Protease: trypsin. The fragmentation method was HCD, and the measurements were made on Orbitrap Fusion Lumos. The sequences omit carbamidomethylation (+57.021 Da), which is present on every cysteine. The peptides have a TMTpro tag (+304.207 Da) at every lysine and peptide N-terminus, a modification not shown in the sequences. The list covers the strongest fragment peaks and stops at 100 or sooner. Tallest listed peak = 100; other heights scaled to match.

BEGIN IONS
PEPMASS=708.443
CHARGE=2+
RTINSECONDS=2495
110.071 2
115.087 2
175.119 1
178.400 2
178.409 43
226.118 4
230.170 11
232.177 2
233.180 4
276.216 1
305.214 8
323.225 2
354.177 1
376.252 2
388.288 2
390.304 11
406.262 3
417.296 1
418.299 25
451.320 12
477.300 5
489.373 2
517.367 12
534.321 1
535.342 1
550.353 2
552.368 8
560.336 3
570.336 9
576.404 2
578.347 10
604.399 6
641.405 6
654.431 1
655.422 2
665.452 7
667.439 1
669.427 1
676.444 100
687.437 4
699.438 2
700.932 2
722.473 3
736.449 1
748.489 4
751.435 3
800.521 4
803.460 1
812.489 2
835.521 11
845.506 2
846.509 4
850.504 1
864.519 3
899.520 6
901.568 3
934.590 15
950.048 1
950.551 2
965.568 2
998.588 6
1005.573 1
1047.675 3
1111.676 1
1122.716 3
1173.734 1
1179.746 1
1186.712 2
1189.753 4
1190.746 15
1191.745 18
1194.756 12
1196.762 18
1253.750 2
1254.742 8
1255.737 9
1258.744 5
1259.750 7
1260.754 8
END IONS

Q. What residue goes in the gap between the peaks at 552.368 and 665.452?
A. A gap of 113.084 fits leucine or isoleucine (L/I), residue mass 113.084.

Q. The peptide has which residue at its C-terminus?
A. Lysine (K).

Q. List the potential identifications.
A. IVSM[+15.9949]LTK
Conf.: 0.99
Close rivals: n/a

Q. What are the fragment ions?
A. {"451.320": "y1", "552.368": "y2", "665.452": "y3", "812.489": "y4", "899.520": "y5", "998.588": "y6", "418.299": "b1", "517.367": "b2", "604.399": "b3", "751.435": "b4", "864.519": "b5", "965.568": "b6", "535.342": "y2-NH3", "748.489": "y4-CH4SO", "835.521": "y5-CH4SO", "934.590": "y6-CH4SO", "687.437": "b4-CH4SO", "800.521": "b5-CH4SO", "846.509": "b5-H2O", "901.568": "b6-CH4SO", "390.304": "a1", "489.373": "a2", "576.404": "a3", "676.444": "prec-CH4SO++", "699.438": "prec-H2O++", "305.214": "whole tag"}

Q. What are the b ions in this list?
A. b1, b2, b3, b4, b5 and b6.